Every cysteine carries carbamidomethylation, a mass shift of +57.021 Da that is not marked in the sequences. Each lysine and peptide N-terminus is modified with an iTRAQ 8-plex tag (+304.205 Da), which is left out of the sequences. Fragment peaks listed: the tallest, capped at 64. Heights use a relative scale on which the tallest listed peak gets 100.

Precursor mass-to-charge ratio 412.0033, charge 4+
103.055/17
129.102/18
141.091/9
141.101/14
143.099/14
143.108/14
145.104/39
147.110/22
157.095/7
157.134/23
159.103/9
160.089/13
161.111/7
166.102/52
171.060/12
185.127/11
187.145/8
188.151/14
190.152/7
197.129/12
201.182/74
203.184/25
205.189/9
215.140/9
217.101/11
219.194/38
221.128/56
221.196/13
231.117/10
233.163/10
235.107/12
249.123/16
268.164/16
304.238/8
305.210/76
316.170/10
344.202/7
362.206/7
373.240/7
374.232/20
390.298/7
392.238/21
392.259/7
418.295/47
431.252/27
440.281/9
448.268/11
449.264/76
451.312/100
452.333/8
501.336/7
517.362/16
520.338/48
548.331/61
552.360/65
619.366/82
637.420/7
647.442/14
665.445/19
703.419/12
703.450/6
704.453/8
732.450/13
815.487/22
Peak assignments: 451.312 -> y1; 552.360 -> y2; 665.445 -> y3; 392.238 -> b1; 449.264 -> b2; 548.331 -> b3; 619.366 -> b4; 732.450 -> b5; 647.442 -> y3-18; 431.252 -> b2-18; 815.487 -> b6-18; 520.338 -> a3; 704.453 -> a5; 362.206 -> internal-ITF; 305.210 -> whole tag
Ranking:
* SGVAITFLTK (good)
Modifications: only the fixed ones
Molecular formula: C62[13C]14H129N17[15N]2O20
Monoisotopic mass: 1644.0072 Da
Intensity explained: 44%
Backbone bonds with an ion: 8 of 9
Residues the ladder does not order: T6-F7

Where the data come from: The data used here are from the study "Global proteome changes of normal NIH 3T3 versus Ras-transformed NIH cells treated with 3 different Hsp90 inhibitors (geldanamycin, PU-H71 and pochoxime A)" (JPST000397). The biological material was derived from Mus musculus. Conditions of this sample: material: cultured fibroblast cells; time: 24 h treatment; medium: DMEM with 10% fetal bovine serum; mixed in run: normal NIH-3T3 and Ras-transformed NIH-3T3 cells treated with vehicle (DMSO), geldanamycin, PU-H71 or pochoxime A. Proteolysis was carried out with trypsin. Instrument for these spectra: TripleTOF 5600.